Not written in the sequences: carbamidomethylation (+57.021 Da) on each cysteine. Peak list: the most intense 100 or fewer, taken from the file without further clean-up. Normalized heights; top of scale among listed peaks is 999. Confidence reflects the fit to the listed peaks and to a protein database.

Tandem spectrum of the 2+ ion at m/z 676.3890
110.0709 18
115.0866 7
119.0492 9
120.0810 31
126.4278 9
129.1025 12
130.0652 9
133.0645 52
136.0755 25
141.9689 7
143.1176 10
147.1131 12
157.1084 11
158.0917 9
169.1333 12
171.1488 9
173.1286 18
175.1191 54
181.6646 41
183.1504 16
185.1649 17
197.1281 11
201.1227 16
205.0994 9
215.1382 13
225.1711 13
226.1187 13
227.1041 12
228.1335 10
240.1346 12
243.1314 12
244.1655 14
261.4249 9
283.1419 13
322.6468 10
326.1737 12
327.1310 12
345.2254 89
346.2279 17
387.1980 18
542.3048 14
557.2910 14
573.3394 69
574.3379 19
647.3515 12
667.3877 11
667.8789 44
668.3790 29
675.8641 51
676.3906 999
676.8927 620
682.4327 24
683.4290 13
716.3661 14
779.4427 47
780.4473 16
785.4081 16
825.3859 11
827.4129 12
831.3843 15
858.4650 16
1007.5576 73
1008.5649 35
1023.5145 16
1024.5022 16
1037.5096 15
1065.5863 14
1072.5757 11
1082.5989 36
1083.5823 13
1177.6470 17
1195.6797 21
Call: RIPSLPDLDGIR
Posterior probability: 0.99
Calculated monoisotopic mass: 1350.7619 Da | Bond coverage: 6 of 11 | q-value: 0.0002 | From protein: Ferredoxin reductase (Rv0688, P95034) | Species: Mycobacterium tuberculosis | Stretches of unproven order: P3-L5, P6-D7, L8-D9, G10-I11
Matched peaks:
157.1084,y1-18
158.0917,y1-17
175.1191,y1
326.1737,int. LPD
345.2254,y3
346.2279,y3 M+1
573.3394,y5
574.3379,y5 M+1
667.3877,prec-18^2
667.8789,prec-17^2
668.3790,prec-17^2 M+1
676.3906,prec^2
676.8927,prec^2 M+1
779.4427,b7
780.4473,b7 M+1
785.4081,y7
1007.5576,b9
1008.5649,b9 M+1
1082.5989,y10
1177.6470,b11
1195.6797,y11

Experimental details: Origin (species): Mycobacterium tuberculosis H37Rv. The digest was prepared with trypsin. Recorded on Orbitrap Eclipse.